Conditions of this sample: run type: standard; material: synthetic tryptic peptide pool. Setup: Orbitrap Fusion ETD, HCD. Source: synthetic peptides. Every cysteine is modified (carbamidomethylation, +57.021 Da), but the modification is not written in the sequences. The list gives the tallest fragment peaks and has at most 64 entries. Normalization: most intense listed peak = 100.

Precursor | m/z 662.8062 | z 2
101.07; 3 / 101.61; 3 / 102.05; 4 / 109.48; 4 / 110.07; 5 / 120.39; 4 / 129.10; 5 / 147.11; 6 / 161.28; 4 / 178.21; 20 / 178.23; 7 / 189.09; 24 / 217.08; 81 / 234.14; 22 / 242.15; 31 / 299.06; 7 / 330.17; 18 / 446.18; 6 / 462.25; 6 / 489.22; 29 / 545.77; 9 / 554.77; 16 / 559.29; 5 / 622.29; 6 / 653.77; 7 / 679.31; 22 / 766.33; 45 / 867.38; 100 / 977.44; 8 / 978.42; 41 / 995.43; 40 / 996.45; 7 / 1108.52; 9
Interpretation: SEIQTSGCEVSK (near certain)
Modifications: only the fixed ones; Theoretical neutral mass: 1323.5976 Da; Intensity explained: 88%; Backbone bonds with an ion: 9 of 11; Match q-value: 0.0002; Precursor neutral mass: 1323.598 Da; Peptide ends: one end was not made by the enzyme
Fragment ions:
101.07; 3 (Q immonium) / 101.61; 3 (?) / 102.05; 4 (E immonium) / 109.48; 4 (?) / 110.07; 5 (?) / 120.39; 4 (?) / 129.10; 5 (y1-H2O) / 147.11; 6 (y1) / 161.28; 4 (?) / 178.21; 20 (?) / 178.23; 7 (?) / 189.09; 24 (a2) / 217.08; 81 (b2) / 234.14; 22 (y2) / 242.15; 31 (internal IQ) / 299.06; 7 (?) / 330.17; 18 (b3) / 446.18; 6 (?) / 462.25; 6 (y4) / 489.22; 29 (y9-H2O²⁺) / 545.77; 9 (y10-H2O²⁺) / 554.77; 16 (y10²⁺) / 559.29; 5 (?) / 622.29; 6 (y5) / 653.77; 7 (?) / 679.31; 22 (y6) / 766.33; 45 (y7) / 867.38; 100 (y8) / 977.44; 8 (y9-H2O) / 978.42; 41 (y9-NH3) / 995.43; 40 (y9) / 996.45; 7 (y9+i) / 1108.52; 9 (y10)